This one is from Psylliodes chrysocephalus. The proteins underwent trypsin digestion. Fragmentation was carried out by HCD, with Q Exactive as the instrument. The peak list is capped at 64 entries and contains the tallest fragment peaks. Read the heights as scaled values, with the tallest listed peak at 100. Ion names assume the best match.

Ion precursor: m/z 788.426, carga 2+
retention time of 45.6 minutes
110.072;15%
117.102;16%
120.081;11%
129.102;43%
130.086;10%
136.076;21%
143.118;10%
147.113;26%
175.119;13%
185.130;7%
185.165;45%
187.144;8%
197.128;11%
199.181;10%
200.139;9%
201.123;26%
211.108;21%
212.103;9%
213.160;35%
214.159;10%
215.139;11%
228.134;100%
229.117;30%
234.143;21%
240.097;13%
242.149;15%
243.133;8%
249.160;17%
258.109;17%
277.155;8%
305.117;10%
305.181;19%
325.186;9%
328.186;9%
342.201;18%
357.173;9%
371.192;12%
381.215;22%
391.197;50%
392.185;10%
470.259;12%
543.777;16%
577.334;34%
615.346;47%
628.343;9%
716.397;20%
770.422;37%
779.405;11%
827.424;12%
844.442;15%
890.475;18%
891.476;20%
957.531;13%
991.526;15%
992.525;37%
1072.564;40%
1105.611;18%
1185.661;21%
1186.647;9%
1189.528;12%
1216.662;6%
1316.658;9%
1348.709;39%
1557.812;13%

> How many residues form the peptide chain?
Number of residues: 14.

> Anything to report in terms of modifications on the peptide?
No, there is none to report.

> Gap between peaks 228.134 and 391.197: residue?
Gap of 163.063 observed, consistent with residue mass 163.063 for tyrosine (Y).

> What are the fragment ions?
129.102 = y_1-H2O, 130.086 = y_1-NH3, 136.076 = Imm-Y, 147.113 = y_1, 200.139 = a_2, 211.108 = b_2-NH3, 228.134 = b_2, 305.181 = y_3, 391.197 = b_3, 615.346 = y_6, 716.397 = y_7, 827.424 = y_8-NH3, 957.531 = y_9, 1072.564 = y_10, 1348.709 = y_12

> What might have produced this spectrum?
VQYIDIQTPNVTGK (99%)
Likely co-fragmented peptide: VLEQLTGQQPVFSK [z=2] - 213.160 = b_2, 234.143 = y_2, 342.201 = b_3, 381.215 = y_3, 470.259 = b_4, 577.334 = y_5, 890.475 = y_8, 991.526 = y_9